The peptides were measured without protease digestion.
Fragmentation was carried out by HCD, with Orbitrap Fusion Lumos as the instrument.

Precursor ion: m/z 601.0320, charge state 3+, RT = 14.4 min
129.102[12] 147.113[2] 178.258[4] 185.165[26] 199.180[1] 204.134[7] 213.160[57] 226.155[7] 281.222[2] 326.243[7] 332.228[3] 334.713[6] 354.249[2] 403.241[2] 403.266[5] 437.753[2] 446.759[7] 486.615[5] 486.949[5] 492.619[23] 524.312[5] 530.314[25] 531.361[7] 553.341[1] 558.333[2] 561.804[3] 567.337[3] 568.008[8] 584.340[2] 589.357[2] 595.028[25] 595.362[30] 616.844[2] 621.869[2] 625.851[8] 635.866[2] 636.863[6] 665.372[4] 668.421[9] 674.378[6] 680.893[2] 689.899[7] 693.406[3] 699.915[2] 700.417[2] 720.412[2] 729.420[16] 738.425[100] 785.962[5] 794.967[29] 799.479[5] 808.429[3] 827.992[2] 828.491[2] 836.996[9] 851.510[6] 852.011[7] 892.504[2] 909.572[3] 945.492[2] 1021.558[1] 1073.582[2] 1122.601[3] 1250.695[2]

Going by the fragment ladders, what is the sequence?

Taking the precursor at m/z 601.0320 with its charge of 3+, we get a neutral mass of 1800.074 Da.

From the C-terminus, the y series, with water plus one proton (19.018) as its origin:
y1 147.113: +128.095 = K
y2 204.134: +57.021 = G
y3 332.228: +128.094 = K
y4 403.266: +71.038 = A
y5 531.361: +128.095 = K
y6 668.421: +137.060 = H
y8 892.504: +224.083 = perhaps H + S (order unknown)
y9 1021.558: +129.054 = E
y10 1122.601: +101.043 = T
y11 1250.695: +128.094 = K
Subtract the last y ion from the whole peptide (MH+): 550.39 = residues not identified by this step

For the b series, read from the N-terminus and start from a proton (1.007):
b2 213.160: +212.153 = perhaps L/I + V (order unknown)
b3 326.243: +113.083 = L/I
b 909.572: +583.329 = residues not identified by this step

From b 326.243, y 1250.695 and the neutral mass: 225.15 = perhaps K + P (order unknown)

Together the steps give <212.153>L<225.15>KTE<224.083>HKAKGK, with each open stretch written as its mass. L is written for L/I.

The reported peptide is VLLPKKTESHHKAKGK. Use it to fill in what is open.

VL weighs 212.152, for the gap of 212.153.
PK weighs 225.148, for the gap of 225.15.
SH weighs 224.091, for the gap of 224.083.
Whole peptide: calculated 1800.073 Da, measured 1800.074.

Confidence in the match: high
Peak annotations: 129.102 -> y1-H2O, 147.113 -> y1, 185.165 -> a2, 204.134 -> y2, 213.160 -> b2, 226.155 -> internal PK, 326.243 -> b3, 332.228 -> y3, 334.713 -> y6(2+), 354.249 -> internal PKK, 403.241 -> y7(2+), 403.266 -> y4, 437.753 -> y8-H2O(2+), 446.759 -> y8(2+), 492.619 -> y13(3+), 530.314 -> y14(3+), 531.361 -> y5, 558.333 -> b10-H2O(2+), 561.804 -> y10(2+), 567.337 -> b10(2+), 568.008 -> y15(3+), 584.340 -> internal PKKTE, 595.028 -> parent-H2O(3+), 595.362 -> parent-H2O(3+) M+1, 616.844 -> y11-H2O(2+), 625.851 -> y11(2+), 635.866 -> b11(2+), 668.421 -> y6, 680.893 -> y12-H2O(2+), 689.899 -> y12(2+), 699.915 -> b12(2+), 700.417 -> b12(2+) M+1, 729.420 -> y13-H2O(2+), 738.425 -> y13(2+), 785.962 -> y14-H2O(2+), 794.967 -> y14(2+), 799.479 -> b14(2+), 827.992 -> b15(2+), 828.491 -> b15(2+) M+1, 851.510 -> y15(2+), 852.011 -> y15(2+) M+1, 892.504 -> y8, 909.572 -> b8, 1021.558 -> y9, 1122.601 -> y10, 1250.695 -> y11